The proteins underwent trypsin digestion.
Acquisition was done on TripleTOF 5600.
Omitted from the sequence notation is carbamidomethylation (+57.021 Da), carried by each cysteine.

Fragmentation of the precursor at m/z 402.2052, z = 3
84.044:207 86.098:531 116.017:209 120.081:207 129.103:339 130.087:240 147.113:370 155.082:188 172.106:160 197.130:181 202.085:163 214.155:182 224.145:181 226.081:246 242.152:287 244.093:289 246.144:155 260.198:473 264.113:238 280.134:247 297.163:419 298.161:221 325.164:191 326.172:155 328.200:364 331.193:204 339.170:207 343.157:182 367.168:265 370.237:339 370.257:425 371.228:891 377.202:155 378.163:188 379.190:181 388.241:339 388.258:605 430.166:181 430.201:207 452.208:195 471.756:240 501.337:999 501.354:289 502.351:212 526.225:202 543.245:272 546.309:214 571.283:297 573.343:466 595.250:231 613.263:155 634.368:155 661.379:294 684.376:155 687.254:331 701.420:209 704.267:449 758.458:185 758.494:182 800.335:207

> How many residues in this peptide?
Number of residues: 10.

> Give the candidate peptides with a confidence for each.
* ENVSNCIQLK	high

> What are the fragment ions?
84.044 imm(E-H2O), 86.098 imm(L/I), 129.103 y1-H2O, 130.087 y1-NH3, 147.113 y1, 226.081 b2-H2O, 244.093 b2, 260.198 y2, 331.193 y5^2, 343.157 b3, 371.228 y3-NH3, 388.258 y3, 430.201 b4, 501.337 y4, 526.225 b5-H2O, 661.379 y5, 704.267 b6, 800.335 b7-NH3

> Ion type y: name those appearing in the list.
y1, y2, y3, y4 and y5.

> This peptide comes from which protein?
Malignant T-cell-amplified sequence 1 (MCTS1, Q9ULC4), residues 9 to 18.